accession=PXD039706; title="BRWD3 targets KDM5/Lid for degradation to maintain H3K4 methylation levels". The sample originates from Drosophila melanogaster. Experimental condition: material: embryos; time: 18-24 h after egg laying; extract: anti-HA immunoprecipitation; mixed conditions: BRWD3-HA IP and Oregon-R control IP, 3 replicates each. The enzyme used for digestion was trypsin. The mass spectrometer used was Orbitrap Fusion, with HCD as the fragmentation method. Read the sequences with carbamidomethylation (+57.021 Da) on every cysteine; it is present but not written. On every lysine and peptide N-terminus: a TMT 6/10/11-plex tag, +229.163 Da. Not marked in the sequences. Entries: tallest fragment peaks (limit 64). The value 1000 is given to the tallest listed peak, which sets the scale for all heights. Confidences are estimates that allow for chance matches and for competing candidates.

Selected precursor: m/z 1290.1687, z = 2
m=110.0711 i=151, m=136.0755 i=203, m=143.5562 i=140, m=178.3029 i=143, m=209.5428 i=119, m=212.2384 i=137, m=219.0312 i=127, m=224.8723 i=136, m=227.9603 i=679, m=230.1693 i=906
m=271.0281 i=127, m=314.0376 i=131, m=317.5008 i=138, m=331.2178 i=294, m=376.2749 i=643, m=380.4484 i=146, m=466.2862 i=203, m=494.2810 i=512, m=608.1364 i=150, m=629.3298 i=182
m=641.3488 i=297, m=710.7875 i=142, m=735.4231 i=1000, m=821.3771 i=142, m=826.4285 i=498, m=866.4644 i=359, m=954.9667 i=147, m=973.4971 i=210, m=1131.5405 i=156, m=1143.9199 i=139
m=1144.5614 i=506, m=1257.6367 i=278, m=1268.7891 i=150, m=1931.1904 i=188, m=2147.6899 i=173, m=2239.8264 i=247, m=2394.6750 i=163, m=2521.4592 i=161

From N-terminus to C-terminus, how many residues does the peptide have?
It has 18 residues.

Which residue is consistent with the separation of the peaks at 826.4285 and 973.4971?
Difference 147.0686, in line with phenylalanine (F) (residue mass 147.0684).

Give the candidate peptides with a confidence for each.
TYFGQFGNIVEVEMPFDK - 0.99

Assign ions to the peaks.
y1 at 376.2749; y4 at 735.4231; y5 at 866.4644; b1 at 331.2178; b2 at 494.2810; b3 at 641.3488; b5 at 826.4285; b6 at 973.4971; b8 at 1144.5614; b9 at 1257.6367; a2 at 466.2862; imm. Y at 136.0755; intact tag at 230.1693

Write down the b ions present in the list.
b1, b2, b3, b5, b6, b8 and b9.